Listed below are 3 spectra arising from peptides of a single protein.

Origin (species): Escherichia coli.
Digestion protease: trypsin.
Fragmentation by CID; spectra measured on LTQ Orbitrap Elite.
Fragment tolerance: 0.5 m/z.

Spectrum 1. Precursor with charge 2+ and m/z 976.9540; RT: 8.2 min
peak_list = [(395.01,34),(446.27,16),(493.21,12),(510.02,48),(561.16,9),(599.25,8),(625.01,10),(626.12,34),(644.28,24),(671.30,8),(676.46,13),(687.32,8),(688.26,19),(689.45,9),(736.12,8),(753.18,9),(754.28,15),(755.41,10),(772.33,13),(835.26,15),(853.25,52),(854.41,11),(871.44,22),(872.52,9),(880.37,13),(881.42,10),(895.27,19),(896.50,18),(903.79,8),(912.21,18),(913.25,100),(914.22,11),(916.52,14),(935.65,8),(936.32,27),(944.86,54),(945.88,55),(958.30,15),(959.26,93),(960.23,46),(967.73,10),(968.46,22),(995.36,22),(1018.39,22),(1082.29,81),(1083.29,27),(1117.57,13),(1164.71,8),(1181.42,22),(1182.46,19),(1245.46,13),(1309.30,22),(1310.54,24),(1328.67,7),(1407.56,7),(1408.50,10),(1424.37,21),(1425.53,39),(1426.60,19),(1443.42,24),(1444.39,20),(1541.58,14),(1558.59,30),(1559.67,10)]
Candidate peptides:
1) EAAEKDKVSNQQDDM(ox)TK, near certain, 99%
Peak assignments: y3 395.01, y4 510.02, y5 625.01, b6-H2O 626.12, b6 644.28, y6-NH3 736.12, y6 753.18, b7-H2O 754.28, b7 772.33, b15²⁺ or b8-H2O 853.25, b8 871.44, b8 iso1 872.52, y16²⁺ 912.21, b9 958.30, precursor-H2O²⁺ 967.73, y8 995.36, y9 1082.29, y9 iso1 1083.29, y10 1181.42, y11 1309.30, b12-H2O 1310.54, b12 1328.67, y12-NH3 1407.56, y12 1424.37, b13-H2O 1425.53, b13-H2O iso1 1426.60, b13 1443.42, b13 iso1 1444.39, b14-NH3 1541.58, b14 1558.59, b14 iso1 1559.67

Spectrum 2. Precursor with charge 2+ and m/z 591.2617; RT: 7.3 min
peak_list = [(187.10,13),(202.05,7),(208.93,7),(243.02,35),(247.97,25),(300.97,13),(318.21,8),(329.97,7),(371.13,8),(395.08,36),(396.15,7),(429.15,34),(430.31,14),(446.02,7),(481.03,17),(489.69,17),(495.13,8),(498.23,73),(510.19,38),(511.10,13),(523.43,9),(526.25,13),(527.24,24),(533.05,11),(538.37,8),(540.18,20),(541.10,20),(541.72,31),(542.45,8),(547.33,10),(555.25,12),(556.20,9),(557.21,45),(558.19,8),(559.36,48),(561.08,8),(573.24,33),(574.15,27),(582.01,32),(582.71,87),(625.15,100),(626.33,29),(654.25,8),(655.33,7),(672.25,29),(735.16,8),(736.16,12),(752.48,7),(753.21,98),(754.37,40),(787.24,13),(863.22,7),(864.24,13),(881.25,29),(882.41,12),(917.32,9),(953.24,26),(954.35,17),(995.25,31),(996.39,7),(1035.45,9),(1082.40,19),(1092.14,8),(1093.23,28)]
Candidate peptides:
1) VSNQQDDM(ox)TK, near certain, 99%
Peak assignments: b2 187.10, y2 247.97, b3 300.97, y3 395.08, y3 iso1 396.15, b4 429.15, y8²⁺ 498.23, y4 510.19, y4 iso1 511.10, b5-NH3 540.18, y9²⁺ 541.72, b5 557.21, b5 iso1 558.19, precursor-H2O²⁺ 582.71, y5 625.15, y5 iso1 626.33, b6-H2O 654.25, b6 672.25, y6-H2O 735.16, y6-NH3 736.16, y6 753.21, y6 iso1 754.37, b7 787.24, y7-H2O 863.22, y7-NH3 864.24, y7 881.25, y7 iso1 882.41, b8-NH3 917.32, y8 995.25, y8 iso1 996.39, b9 1035.45, y9 1082.40

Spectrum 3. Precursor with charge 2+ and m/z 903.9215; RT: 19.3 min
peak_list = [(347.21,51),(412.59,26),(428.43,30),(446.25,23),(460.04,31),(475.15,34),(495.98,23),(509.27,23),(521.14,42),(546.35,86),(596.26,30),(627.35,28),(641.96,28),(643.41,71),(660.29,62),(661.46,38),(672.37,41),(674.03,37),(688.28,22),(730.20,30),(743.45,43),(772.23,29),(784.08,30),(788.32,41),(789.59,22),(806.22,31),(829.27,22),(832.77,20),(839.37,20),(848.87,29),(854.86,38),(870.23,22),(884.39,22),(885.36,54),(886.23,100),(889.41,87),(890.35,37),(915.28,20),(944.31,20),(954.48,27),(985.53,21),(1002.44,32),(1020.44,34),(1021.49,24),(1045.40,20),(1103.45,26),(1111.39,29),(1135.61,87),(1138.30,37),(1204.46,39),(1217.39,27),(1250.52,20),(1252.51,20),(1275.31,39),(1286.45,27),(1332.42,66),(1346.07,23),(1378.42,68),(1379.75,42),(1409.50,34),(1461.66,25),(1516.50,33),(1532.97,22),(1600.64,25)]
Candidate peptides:
1) VSNQQDDMTKNAQAEK, near certain, 99%
Peak assignments: y3 347.21, y4 475.15, y5 546.35, y6 660.29, b6 672.37, y7 788.32, y15²⁺ 854.86, y8 889.41, y8 iso1 890.35, y9 1020.44, y9 iso1 1021.49, y10 1135.61, y11 1250.52, b12 1332.42, y12 1378.42

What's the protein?
Translation initiation factor IF-2 (infB, P0A706).

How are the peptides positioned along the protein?
EAAEKDKVSNQQDDMTK (151-167), VSNQQDDMTK (158-167), VSNQQDDMTKNAQAEK (158-173).

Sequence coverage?
23 of its 890 residues (3%).